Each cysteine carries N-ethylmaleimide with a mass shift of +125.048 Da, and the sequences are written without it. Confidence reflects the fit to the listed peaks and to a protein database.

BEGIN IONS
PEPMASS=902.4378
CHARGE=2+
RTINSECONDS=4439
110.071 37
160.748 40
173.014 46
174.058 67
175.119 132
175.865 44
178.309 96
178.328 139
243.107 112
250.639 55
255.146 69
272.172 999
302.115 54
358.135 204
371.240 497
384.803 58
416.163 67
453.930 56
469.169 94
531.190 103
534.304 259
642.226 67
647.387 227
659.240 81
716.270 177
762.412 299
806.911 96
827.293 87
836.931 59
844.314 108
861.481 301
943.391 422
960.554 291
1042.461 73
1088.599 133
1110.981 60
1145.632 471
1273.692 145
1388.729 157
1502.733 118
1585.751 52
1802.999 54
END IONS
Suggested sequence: (+42.01)-MQNDQGQVVDLYVPR 0.99
Modifications: acetylation on the N-terminus; Monoisotopic mass: 1802.8621 Da; Precursor error: -0.6 ppm; Backbone bonds with an ion: 14 of 14
Fragment matches: 174.058 [b1], 175.119 [y1], 243.107 [int QN], 255.146 [y2-NH3], 272.172 [y2], 302.115 [b2], 358.135 [int QND], 371.240 [y3], 416.163 [b3], 531.190 [b4], 534.304 [y4], 642.226 [b5-NH3], 647.387 [y5], 659.240 [b5], 716.270 [b6], 762.412 [y6], 806.911 [y14-H2O^2], 827.293 [b7-NH3], 844.314 [b7], 861.481 [y7], 943.391 [b8], 960.554 [y8], 1042.461 [b9], 1088.599 [y9], 1145.632 [y10], 1273.692 [y11], 1388.729 [y12], 1502.733 [y13]

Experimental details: The study's record names Yarrowia lipolytica and Rhodotorula toruloides. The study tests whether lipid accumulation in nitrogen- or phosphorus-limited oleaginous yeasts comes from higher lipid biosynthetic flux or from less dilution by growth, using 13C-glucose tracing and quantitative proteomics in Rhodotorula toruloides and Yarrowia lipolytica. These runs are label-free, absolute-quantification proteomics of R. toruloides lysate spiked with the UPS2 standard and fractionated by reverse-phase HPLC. Sample conditions: strain: IFO0880; material: cells; method: label-free data-dependent acquisition, Orbitrap Fusion Lumos. For digestion, trypsin was used. Spectra were acquired by HCD fragmentation.